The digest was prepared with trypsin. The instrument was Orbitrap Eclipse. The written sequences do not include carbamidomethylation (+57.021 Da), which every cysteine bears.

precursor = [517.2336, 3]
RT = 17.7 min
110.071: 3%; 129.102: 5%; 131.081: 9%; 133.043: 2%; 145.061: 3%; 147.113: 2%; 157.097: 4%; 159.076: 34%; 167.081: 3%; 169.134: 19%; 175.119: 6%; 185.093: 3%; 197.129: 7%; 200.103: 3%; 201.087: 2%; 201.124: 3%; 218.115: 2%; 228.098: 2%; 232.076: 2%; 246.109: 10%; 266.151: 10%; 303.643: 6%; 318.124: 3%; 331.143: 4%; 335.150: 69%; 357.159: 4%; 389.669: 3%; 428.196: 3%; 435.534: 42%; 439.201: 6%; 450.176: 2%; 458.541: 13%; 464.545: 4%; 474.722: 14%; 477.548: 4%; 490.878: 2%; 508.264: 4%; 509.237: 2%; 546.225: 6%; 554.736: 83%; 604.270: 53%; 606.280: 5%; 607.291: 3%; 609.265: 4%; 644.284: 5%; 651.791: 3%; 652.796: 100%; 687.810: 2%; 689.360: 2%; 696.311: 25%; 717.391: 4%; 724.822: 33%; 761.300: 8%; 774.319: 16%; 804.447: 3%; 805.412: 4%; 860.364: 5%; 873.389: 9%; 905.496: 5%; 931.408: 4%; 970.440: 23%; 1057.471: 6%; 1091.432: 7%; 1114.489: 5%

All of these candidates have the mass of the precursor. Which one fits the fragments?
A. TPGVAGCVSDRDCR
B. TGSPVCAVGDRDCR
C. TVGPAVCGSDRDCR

B, peptide TGSPVCAVGDRDCR. Matched ions (b and y): 6 for A, 15 for B and 7 for C.

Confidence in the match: 99%
Fragment matches: 175.12 is y1 | 335.15 is y2 | 450.18 is y3 | 606.28 is y4 | 303.64 is y4^2+ | 389.67 is y6^2+ | 439.20 is y7^2+ | 474.72 is y8^2+ | 554.74 is y9^2+ | 604.27 is y10^2+ | 652.80 is y11^2+ | 435.53 is y11^3+ | 696.31 is y12^2+ | 464.55 is y12^3+ | 724.82 is y13^2+ | 159.08 is b2 | 246.11 is b3 | 318.12 is y2-NH3 | 761.30 is y6-NH3 | 860.36 is y7-NH3 | 931.41 is y8-NH3 | 1091.43 is y9-NH3 | 546.23 is y9-NH3^2+ | 644.28 is y11-NH3^2+ | 228.10 is b3-H2O | 131.08 is a2 | 218.12 is a3 | 129.10 is int(VG-CO) | 145.06 is int(GS) | 157.10 is int(VG) | 167.08 is int(SP-H2O) | 169.13 is int(PV-CO) | 185.09 is int(SP) | 197.13 is int(PV) | 232.08 is int(CA) | 331.14 is int(VCA) | 357.16 is int(PVC) | 428.20 is int(PVCA) | 133.04 is immonium C(cam)